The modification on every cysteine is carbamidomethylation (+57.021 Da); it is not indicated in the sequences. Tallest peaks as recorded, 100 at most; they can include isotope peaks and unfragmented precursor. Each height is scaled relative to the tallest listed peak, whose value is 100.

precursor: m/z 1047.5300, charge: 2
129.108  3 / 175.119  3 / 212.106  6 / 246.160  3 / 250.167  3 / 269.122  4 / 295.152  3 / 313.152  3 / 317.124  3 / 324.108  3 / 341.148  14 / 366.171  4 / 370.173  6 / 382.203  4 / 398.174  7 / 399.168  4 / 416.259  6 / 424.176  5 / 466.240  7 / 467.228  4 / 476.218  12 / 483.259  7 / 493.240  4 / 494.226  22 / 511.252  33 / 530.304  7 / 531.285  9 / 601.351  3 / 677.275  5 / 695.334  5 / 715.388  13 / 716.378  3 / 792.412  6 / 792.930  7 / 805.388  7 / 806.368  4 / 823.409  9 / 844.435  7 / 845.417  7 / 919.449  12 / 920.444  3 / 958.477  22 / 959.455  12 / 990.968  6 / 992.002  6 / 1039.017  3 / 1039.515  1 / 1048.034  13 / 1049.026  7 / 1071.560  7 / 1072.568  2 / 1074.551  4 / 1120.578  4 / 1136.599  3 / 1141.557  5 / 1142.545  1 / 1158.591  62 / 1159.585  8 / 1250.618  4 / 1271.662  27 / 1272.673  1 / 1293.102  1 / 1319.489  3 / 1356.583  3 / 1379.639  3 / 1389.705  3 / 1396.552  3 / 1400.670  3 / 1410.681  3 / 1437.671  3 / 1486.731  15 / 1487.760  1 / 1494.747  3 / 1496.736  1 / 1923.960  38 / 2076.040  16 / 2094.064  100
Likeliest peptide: IGPNEPSQLSINENANGLAR [secure, 99%]
Molecular formula: C87H144N28O32 | Error: -2.2 ppm | Backbone bonds with an ion: 15 of 19 | Source protein: Fructose-bisphosphate aldolase (E5676_scaffold202G001050, A0A5D3C653) | Residues: 149-168 | Organism: Cucumis melo | Order not fixed by the main ion series: I1-G2, P3-N4, P6-S7, G17-L18
Annotated peaks:
  175.119 y1
  246.160 y2
  416.259 y4
  530.304 y5
  601.351 y6
  715.388 y7
  844.435 y8
  958.477 y9
  1071.560 y10
  1158.591 y11
  1271.662 y12
  792.412 y15(2+)
  1923.960 y18
  382.203 b4
  511.252 b5
  695.334 b7
  823.409 b8
  1136.599 b11
  1250.618 b12
  1141.557 y11-NH3
  493.240 b5-H2O
  494.226 b5-NH3
  805.388 b8-H2O
  806.368 b8-NH3
  919.449 b9-NH3
  483.259 a5
  1039.017 precursor-NH3(2+)
  2094.064 precursor
  212.106 internal PN
  313.152 internal PSQ
  341.148 internal PNE
  1039.515 precursor-NH3(2+)+i
  1072.568 y10+i
  1159.585 y11+i
  1272.673 y12+i

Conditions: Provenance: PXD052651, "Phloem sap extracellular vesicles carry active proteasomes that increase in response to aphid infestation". Species sampled: Cucumis melo var. momordica. The study characterises the proteome of extracellular vesicles isolated from melon phloem sap and asks how it changes in response to aphid infestation. Vesicle samples from aphid-infested and non-infested plants were analysed; each run holds two pooled samples, with two runs per condition. The sample: material: phloem sap extracellular vesicles. Peptides were produced with trypsin as the protease. Tandem mass spectra were obtained on TripleTOF 5600.